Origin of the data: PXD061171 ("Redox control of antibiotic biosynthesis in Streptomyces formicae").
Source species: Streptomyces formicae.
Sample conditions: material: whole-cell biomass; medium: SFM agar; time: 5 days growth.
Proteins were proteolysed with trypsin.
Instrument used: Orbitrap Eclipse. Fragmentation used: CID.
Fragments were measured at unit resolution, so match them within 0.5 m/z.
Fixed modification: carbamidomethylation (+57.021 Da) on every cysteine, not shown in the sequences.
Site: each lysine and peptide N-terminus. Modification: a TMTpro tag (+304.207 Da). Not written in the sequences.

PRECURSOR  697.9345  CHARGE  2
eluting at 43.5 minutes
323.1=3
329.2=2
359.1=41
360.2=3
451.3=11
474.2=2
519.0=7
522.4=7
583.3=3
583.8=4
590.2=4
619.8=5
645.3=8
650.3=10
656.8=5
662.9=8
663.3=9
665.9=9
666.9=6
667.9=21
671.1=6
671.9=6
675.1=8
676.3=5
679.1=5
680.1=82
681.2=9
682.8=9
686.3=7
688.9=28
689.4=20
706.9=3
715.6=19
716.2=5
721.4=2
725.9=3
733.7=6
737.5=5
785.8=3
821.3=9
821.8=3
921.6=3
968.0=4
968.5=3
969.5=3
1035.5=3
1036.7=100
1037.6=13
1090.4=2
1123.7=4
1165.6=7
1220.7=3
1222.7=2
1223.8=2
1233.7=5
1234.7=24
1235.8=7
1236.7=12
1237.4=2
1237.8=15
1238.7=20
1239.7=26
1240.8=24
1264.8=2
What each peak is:
359.1,y3
474.2,y4
737.5,b1
921.6,b3
1036.7,b4
1123.7,b5
1220.7,b6
688.9,precursor-H2O++
360.2,y3 M+1
1037.6,b4 M+1
What it could be: {"KLADSPR": 0.98}
PTMs: only the fixed ones
Chemical formula: C49[13C]14H109N13[15N]4O17
Intensity explained: 29%
Cleavages seen: 5 of 6
Protein: AAA ATPase forming ring-shaped complexes (arc, A0A291Q4L0)
Species: Streptomyces formicae
Order not fixed by the main ion series: L2-A3